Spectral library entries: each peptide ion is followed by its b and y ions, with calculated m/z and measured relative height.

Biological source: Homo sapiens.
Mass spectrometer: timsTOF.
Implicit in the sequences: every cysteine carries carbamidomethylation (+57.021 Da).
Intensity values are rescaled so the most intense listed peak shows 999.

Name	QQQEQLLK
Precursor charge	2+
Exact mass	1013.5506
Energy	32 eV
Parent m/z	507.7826
#mz | intensity | Annotation
373.2809 | 894 | y3
501.3395 | 709 | y4
514.2256 | 620 | b4
630.3821 | 475 | y5
758.4407 | 999 | y6
886.4993 | 814 | y7

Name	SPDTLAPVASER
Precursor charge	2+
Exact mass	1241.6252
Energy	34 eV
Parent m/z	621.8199
#mz | intensity | Annotation
300.1190 | 387 | b3
401.1667 | 561 | b4
514.2507 | 452 | b5
585.2878 | 583 | b6
658.3519 | 999 | y6
729.3890 | 474 | y7
842.4730 | 780 | y8
943.5208 | 401 | y9
1058.5476 | 635 | y10

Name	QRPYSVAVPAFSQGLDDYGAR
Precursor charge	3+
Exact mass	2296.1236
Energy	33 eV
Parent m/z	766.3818
#mz | intensity | Annotation
285.1670 | 81 | b2
401.7140 | 548 | b7 2+
451.2481 | 376 | b8 2+
466.2408 | 870 | y4
535.2931 | 408 | b10 2+
614.7833 | 746 | y11 2+
632.3151 | 269 | b5
652.3433 | 424 | b12 2+
696.2947 | 634 | y6
698.8282 | 553 | y13 2+
716.3726 | 398 | b13 2+
731.3835 | 403 | b6
744.8834 | 489 | b14 2+
802.4206 | 344 | b7
809.3788 | 376 | y7
866.4003 | 806 | y8
901.4890 | 999 | b8
994.4589 | 301 | y9
1069.5789 | 177 | b10
1081.4908 | 601 | y10
1216.6473 | 118 | b11
1228.5593 | 204 | y11
1299.5964 | 54 | y12
1396.6492 | 457 | y13

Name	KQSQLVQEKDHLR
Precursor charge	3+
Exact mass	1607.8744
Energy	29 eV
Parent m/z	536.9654
#mz | intensity | Annotation
425.2619 | 401 | y3
472.2514 | 553 | b4
512.7803 | 401 | y8 2+
540.2889 | 590 | y4
585.3355 | 818 | b5
633.3517 | 333 | y10 2+
668.3839 | 999 | y5
676.8677 | 749 | y11 2+
684.4039 | 280 | b6
740.8970 | 439 | y12 2+
797.4265 | 469 | y6
812.4625 | 386 | b7
925.4850 | 954 | y7
1024.5535 | 575 | y8
1137.6375 | 333 | y9

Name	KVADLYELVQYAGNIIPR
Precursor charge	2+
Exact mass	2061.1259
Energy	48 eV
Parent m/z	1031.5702
#mz | intensity | Annotation
385.2558 | 365 | y3
498.3398 | 320 | y4
527.3188 | 502 | b5
669.4042 | 188 | y6
690.3821 | 309 | b6
740.4413 | 629 | y7
819.4247 | 127 | b7
903.5047 | 299 | y8
932.5088 | 117 | b8
1031.5632 | 821 | y9
1031.5771 | 999 | b9
1130.6317 | 390 | y10
1159.6357 | 56 | b10
1372.7583 | 355 | y12

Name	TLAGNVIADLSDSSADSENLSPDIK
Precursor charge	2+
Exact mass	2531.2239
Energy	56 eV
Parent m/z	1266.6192
#mz | intensity | Annotation
457.2405 | 513 | b5
472.2766 | 585 | y4
556.3090 | 423 | b6
559.3086 | 765 | y5
669.3930 | 999 | b7
740.4301 | 720 | b8
786.4356 | 423 | y7
855.4570 | 576 | b9
968.5411 | 792 | b10
1002.5102 | 531 | y9
1055.5731 | 108 | b11
1117.5371 | 315 | y10
1275.6063 | 675 | y12
1362.6383 | 81 | y13
1564.6973 | 252 | y15

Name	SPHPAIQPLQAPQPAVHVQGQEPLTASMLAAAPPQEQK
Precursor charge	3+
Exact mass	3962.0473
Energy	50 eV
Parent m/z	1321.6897
#mz | intensity | Annotation
532.2726 | 584 | y4
629.3253 | 659 | y5
726.3781 | 319 | y6
731.3835 | 839 | b7
1156.1007 | 999 | b22 2+
1261.1692 | 96 | b24 2+
1583.8269 | 978 | b31 2+
1616.8428 | 393 | y31 2+

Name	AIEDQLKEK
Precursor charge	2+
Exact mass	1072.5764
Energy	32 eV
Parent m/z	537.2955
#mz | intensity | Annotation
404.2504 | 398 | y3
517.3344 | 541 | y4
557.2566 | 240 | b5
645.3930 | 413 | y5
760.4199 | 706 | y6
798.4356 | 601 | b7
889.4625 | 999 | y7
927.4782 | 315 | b8
1002.5466 | 308 | y8

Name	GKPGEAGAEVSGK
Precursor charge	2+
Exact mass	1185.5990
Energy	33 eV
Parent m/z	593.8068
#mz | intensity | Annotation
291.1663 | 937 | y3
519.2773 | 999 | y5
647.3359 | 239 | y7
797.3788 | 742 | b9
904.4371 | 973 | y10
1001.4898 | 725 | y11
1040.5007 | 424 | b12